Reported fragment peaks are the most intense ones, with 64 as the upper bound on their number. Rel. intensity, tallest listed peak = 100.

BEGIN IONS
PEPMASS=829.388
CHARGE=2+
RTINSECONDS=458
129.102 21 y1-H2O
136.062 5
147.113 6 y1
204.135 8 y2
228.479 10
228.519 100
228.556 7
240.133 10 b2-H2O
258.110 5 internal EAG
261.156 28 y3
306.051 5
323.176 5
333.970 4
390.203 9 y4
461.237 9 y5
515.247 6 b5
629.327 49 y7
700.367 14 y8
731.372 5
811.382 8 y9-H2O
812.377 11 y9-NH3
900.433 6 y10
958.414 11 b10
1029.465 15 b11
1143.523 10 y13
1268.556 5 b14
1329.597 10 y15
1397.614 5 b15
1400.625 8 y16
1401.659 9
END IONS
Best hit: KEAGEGGEAEAPAAEGGK
Confidence in the match: confident
Runners-up: none close
Formula: C67H108N20O29
Theoretical neutral mass: 1656.7591 Da
Intensity explained: 63%
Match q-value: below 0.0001
Protein's organism: Homo sapiens
Stretches of unproven order: K1-E2, G4-E5, G6-E8, A9-E10, P12-A13

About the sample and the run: Organism(s): Homo sapiens. Sample conditions: strain: A549; material: cells. Digestion: trypsin. Acquisition: HCD on Orbitrap Exploris 480.